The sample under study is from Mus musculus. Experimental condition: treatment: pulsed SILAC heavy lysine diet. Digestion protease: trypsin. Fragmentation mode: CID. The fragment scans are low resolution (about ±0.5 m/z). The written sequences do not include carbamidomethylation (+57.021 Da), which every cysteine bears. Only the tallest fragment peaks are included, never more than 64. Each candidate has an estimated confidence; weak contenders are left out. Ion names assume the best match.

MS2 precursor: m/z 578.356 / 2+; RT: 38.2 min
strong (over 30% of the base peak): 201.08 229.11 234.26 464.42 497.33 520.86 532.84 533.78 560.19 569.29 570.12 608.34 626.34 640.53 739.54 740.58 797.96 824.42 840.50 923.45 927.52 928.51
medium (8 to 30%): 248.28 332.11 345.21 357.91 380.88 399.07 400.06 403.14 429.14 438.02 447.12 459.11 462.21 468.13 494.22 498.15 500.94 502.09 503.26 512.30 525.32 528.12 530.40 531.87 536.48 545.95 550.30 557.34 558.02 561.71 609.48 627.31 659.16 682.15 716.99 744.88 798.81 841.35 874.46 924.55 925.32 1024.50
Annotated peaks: a2 (201.08), b2 (229.11), b4-H2O (399.07), y8^2 (464.42), y4 (497.33), y4 iso1 (498.15), y9^2 (520.86), parent-H2O^2 (569.29), y5 (626.34), y5 iso1 (627.31), b6 (659.16), y6 (739.54), y6 iso1 (740.58), y7 (840.50), y7 iso1 (841.35), y8 (927.52), y8 iso1 (928.51)
Possible peptides:
1) DLSTIEPLK[+6.0201]K[+6.0201] | secure
Formula: C39[13C]12H90N12O17
Calculated monoisotopic mass: 1154.6949 Da
Share of listed intensity explained: 41%
Cleavages seen: 6 of 9
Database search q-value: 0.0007
Source protein: Acidic leucine-rich nuclear phosphoprotein 32 family member A (Anp32a, O35381)
Measured neutral mass: 1154.697 Da
Order not shown by the fragments: P7-K10